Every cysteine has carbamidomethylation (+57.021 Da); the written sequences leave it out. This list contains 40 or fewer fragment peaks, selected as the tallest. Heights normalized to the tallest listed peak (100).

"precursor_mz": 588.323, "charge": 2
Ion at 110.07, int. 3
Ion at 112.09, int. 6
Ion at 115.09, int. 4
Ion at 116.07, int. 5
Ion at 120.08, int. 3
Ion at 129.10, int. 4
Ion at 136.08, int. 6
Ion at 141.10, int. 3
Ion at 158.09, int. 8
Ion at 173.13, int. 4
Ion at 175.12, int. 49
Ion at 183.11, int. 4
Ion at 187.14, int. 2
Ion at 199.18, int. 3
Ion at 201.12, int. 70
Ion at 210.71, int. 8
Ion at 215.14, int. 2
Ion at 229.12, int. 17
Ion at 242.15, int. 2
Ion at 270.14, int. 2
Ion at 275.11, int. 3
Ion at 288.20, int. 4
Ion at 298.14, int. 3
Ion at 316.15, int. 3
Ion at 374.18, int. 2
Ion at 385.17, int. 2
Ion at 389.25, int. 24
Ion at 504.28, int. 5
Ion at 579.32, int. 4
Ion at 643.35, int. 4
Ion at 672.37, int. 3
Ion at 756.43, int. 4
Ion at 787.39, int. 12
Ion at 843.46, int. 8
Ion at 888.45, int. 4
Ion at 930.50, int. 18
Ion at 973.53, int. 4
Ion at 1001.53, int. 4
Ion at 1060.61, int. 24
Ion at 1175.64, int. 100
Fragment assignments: 175.12 y1 +R, 288.20 y2 +L, 389.25 y3 +T, 504.28 y4 +D, 1060.61 y9, 229.12 b2 +DL, 316.15 b3 +S, 672.37 b6 +SLR, 787.39 b7 +D, 888.45 b8 +T, 1001.53 b9 +L, 158.09 y1-NH3, 643.35 y5-NH3, 756.43 y6-NH3, 843.46 y7-NH3, 930.50 y8-NH3, 298.14 b3-H2O, 385.17 b4-H2O, 201.12 a2, 973.53 a9, 579.32 parent-H2O++, 1175.64 parent, 187.14 TL-CO internal, 215.14 TL internal, 112.09 Imm-R-NH3
Putative peptide: DLSSLRDTLR
Confidence in the match: almost certain, 99%
Mods: none
Chemical formula: C48H86N16O18
Calculated mass: 1174.6306 Da
Matched intensity: 87%
Backbone bonds with an ion: 7 of 9
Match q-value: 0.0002
Taxon: Cupriavidus necator
Residues the ladder does not order: S4-R6

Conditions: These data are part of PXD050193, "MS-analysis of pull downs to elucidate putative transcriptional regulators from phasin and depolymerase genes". The origin of the sample is Cupriavidus necator H16. Sample conditions: strain: Re2058/pCB113 (derived from H16); material: promoter pull-down eluate from crude protein extract; medium: mineral salts medium with canola oil and urea; treatment: promoter DNA pull-down. The proteins had been digested by trypsin. Instrument for these spectra: Q Exactive HF. Where isotope peaks gave a fragment's charge, it was converted to its singly charged m/z.